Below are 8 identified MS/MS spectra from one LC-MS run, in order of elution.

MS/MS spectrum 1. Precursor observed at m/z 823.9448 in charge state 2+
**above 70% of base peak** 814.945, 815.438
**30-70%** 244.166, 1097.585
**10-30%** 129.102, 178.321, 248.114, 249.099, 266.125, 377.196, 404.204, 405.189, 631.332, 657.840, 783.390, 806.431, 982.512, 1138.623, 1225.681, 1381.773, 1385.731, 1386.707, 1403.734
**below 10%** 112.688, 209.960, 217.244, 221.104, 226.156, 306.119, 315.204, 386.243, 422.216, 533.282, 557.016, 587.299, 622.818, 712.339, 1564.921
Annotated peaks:
129.102: y1-H2O
226.156: y2-H2O
244.166: y2
248.114: b2-H2O
249.099: b2-NH3
266.125: b2
306.119: b3-NH3
315.204: y3
386.243: y4
404.204: b4-H2O
405.189: b4-NH3
422.216: b4
533.282: b5-NH3
587.299: b11-NH3^2+
622.818: b12-NH3^2+
631.332: b12^2+
657.840: b13-H2O^2+
814.945: p-H2O^2+
815.438: p-NH3^2+
1097.585: y11
1225.681: y12
1381.773: y14
1385.731: b14-H2O
1386.707: b14-NH3
1403.734: b14
Plausible peptides:
* QHGVKPTAEELAAAPK | 90%
Chemical formula: C72H119N21O23
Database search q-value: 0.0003

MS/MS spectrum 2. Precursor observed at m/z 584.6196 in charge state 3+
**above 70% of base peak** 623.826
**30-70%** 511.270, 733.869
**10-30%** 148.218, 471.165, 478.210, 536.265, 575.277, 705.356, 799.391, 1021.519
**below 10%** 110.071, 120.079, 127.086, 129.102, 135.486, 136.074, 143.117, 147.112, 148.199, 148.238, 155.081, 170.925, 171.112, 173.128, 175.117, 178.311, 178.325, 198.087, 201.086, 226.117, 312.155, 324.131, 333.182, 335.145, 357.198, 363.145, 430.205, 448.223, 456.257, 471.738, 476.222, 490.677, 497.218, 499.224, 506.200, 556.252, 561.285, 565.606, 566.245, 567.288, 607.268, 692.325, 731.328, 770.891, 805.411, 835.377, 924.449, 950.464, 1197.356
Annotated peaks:
127.086: a2
136.074: imm(Y)
155.081: b2
175.117: y1
226.117: internal PQ
357.198: y6^2+
478.210: a5
497.218: internal PGPGGM
506.200: b5
511.270: y10^2+
623.826: y12^2+
705.356: y13^2+
731.328: b7
733.869: y14^2+
799.391: y15^2+
1021.519: y10
Plausible peptides:
* GPMGYPQPGPGGMPRPR | 90%
Chemical formula: C76H118N24O20S2
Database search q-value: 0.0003

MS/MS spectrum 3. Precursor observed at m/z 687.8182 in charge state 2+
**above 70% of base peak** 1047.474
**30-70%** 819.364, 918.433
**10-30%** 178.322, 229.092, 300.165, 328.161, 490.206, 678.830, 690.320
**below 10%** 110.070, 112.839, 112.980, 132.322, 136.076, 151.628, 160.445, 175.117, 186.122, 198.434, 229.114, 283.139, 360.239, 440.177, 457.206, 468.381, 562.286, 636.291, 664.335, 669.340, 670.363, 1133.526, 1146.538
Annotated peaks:
175.117: y1
229.092: b3
300.165: a4
328.161: b4
440.177: b5-NH3
457.206: b5
490.206: y3
690.320: y5
819.364: y6
918.433: y7
1047.474: y8
1146.538: y9
Plausible peptides:
* GGNVEVETVSC[Nethylmaleimide]R | 99%
Chemical formula: C55H91N17O22S
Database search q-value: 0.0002
Organism: Rhodotorula toruloides

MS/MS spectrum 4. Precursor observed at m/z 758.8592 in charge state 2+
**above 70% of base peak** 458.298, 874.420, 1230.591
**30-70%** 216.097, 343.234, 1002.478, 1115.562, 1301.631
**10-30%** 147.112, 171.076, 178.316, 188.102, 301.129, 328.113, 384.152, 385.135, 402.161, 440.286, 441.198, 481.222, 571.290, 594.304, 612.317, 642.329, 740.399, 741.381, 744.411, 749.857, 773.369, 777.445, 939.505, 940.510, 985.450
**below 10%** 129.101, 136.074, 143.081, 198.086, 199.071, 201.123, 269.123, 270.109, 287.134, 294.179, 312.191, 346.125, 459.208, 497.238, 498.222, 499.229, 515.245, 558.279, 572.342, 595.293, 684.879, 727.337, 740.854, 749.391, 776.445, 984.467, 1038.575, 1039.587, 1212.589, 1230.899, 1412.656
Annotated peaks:
129.101: y1-H2O
147.112: y1
188.102: a2
198.086: b2-H2O
199.071: b2-NH3
216.097: b2
269.123: b3-H2O
270.109: b3-NH3
287.134: b3
343.234: y3
384.152: b4-H2O
385.135: b4-NH3
402.161: b4
497.238: b5-H2O
498.222: b5-NH3
515.245: b5
558.279: y9^2+
571.290: y4
642.329: y5
727.337: b7-NH3
749.857: p-H2O^2+
773.369: y6
874.420: y7
984.467: y8-H2O
985.450: y8-NH3
1002.478: y8
1115.562: y9
1212.589: y10-H2O
1230.591: y10
1301.631: y11
Plausible peptides:
* NTADLQTMAC[Nethylmaleimide]PVK | 99%
Chemical formula: C63H105N17O22S2
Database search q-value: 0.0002

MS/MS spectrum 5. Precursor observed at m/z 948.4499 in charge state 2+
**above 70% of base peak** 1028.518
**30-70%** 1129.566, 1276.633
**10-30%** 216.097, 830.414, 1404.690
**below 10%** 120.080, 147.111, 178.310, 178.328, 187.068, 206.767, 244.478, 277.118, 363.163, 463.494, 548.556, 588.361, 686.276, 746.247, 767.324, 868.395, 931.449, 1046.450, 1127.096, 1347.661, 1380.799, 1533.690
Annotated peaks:
120.080: imm(F)
216.097: b2
277.118: internal FE
363.163: b3
767.324: b7
830.414: y8
868.395: b8
931.449: y9
1028.518: y10
1129.566: y11
1276.633: y12
1347.661: y13
1404.690: y14
Plausible peptides:
* TNFEGAFTPTPTATGMPR | 99%
Chemical formula: C83H126N22O27S
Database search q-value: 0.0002

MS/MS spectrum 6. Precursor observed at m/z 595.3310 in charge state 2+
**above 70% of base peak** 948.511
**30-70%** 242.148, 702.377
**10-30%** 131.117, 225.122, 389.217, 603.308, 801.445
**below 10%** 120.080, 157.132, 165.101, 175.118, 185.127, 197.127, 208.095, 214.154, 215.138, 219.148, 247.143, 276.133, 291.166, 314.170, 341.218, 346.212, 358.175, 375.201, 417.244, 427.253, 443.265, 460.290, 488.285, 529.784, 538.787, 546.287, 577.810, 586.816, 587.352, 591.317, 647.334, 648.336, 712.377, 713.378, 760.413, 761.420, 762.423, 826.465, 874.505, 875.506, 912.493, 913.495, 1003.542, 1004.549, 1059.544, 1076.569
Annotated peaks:
120.080: imm(F)
175.118: y1
214.154: a2
219.148: internal FV-CO
225.122: b2-NH3
242.148: b2
247.143: internal FV
276.133: internal QF
346.212: internal FVV
375.201: internal QFV
389.217: b3
417.244: y3
460.290: a4
488.285: b4
529.784: y9-H2O^2+
538.787: y9^2+
546.287: y4
586.816: p-NH3^2+
587.352: b5
603.308: y5
702.377: y6
801.445: y7
948.511: y8
1059.544: y9-NH3
1076.569: y9
Plausible peptides:
* LQFVVGEIER | 99%
Chemical formula: C54H88N14O16
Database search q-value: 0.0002
Probably mixed in: AIEILGGELGSK, 2+, precursor 593.84. Ions: b2 185.127, y3 291.166, b3 314.170, b4 427.253, y7 647.334, y8 760.413

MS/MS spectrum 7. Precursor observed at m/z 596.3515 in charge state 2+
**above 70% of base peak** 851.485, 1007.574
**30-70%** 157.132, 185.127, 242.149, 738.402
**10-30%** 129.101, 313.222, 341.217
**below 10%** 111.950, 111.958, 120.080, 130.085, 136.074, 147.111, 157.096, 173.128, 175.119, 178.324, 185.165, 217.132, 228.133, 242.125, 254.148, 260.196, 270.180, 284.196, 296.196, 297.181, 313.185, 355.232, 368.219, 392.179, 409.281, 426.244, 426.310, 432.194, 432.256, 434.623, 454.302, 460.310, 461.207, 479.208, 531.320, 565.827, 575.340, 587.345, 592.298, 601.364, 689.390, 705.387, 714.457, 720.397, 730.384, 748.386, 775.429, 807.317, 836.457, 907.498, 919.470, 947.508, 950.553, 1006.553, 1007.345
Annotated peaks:
129.101: y1-H2O
130.085: y1-NH3
136.074: imm(Y)
147.111: y1
157.096: internal GV
157.132: a2
185.127: b2
242.149: b3
260.196: y2
270.180: internal LGV
313.222: a4
341.217: b4
392.179: internal LYD
426.244: y7^2+
454.302: b5
460.310: y4
479.208: internal LYDS
575.340: y5
587.345: p-H2O^2+
720.397: y6-H2O
738.402: y6
851.485: y7
950.553: y8
1007.574: y9
Plausible peptides:
* ALGVLYDSILK | 99%
Chemical formula: C56H94N12O16
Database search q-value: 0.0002

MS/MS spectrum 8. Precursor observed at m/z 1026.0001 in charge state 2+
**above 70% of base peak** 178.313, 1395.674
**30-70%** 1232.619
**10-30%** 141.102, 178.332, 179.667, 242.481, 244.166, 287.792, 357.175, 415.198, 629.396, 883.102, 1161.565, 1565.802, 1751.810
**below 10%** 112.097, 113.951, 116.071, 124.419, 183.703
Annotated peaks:
244.166: y2
357.175: internal DAGI
415.198: b3
1161.565: y11
1232.619: y12
1395.674: y13
1751.810: y17
Plausible peptides:
* LWDAGIYADADLSDSTLPK | 90%
Chemical formula: C92H139N21O32
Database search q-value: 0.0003

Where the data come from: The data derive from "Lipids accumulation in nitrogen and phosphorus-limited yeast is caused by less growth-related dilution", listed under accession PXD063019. Species listed for the study: Yarrowia lipolytica and Rhodotorula toruloides. Sample conditions: strain: IFO0880; material: cells; method: label-free data-dependent acquisition, Orbitrap Fusion Lumos. For digestion, trypsin was used. These are HCD spectra.